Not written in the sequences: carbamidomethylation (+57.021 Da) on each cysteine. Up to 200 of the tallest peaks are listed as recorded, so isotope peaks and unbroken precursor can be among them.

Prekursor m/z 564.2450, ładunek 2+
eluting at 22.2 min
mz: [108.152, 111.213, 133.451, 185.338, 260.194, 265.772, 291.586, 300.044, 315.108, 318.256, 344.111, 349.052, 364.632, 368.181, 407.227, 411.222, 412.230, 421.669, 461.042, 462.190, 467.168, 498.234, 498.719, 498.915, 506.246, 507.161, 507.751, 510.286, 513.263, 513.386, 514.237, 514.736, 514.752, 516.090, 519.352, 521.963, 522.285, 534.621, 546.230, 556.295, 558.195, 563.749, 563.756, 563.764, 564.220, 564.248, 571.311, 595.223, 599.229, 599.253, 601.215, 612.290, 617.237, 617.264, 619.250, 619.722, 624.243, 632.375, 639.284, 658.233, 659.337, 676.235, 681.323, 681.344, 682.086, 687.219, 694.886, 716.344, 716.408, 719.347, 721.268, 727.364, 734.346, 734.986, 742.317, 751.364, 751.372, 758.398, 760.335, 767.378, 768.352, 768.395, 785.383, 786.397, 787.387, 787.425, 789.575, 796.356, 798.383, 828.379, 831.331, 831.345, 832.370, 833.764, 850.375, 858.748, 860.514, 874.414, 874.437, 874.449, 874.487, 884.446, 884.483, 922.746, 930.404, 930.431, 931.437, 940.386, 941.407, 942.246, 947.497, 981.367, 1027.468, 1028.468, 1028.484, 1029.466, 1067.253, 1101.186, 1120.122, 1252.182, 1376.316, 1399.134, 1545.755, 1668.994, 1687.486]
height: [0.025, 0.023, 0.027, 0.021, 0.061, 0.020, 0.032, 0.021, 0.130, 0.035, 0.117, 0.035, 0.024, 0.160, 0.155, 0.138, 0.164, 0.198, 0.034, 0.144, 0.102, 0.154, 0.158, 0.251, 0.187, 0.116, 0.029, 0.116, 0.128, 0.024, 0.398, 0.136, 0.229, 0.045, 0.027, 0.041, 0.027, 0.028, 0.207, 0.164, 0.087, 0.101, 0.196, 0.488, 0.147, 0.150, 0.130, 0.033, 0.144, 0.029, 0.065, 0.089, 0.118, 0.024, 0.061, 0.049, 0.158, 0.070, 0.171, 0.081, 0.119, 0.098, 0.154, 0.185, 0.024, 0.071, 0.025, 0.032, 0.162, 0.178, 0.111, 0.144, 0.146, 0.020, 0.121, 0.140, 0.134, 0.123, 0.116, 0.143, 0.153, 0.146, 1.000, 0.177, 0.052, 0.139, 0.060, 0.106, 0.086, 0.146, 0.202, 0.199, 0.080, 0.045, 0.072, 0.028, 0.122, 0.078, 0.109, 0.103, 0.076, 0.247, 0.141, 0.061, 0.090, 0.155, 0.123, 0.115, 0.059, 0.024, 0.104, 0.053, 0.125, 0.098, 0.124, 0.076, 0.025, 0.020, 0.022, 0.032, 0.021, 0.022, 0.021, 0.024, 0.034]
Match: Y[Phospho]VSQYYPK (98%)
Formula: C51H71N10O17P; Monoisotopic mass: 1126.4736 Da; Error: +1.6 ppm; Intensity explained: 16%; Cleavages seen: 5 of 7; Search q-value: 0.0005; Species: Homo sapiens; Neutral mass: 1126.475 Da; Stretches of unproven order: S3-Q4, Y6-P7
Interpreted peaks: 315.11 is a2, 407.23 is y3, 558.20 is b4, 681.32 is y5-NH3, 721.27 is b5, 767.38 is y6-H2O, 768.35 is y6-NH3, 785.38 is y6, 884.45 is y7, 981.37 is b7

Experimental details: The biological material was derived from Homo sapiens. Sample conditions: strain: HEK293T; material: cell lysate; extract: TiO2 phosphopeptide enrichment. enzyme=trypsin.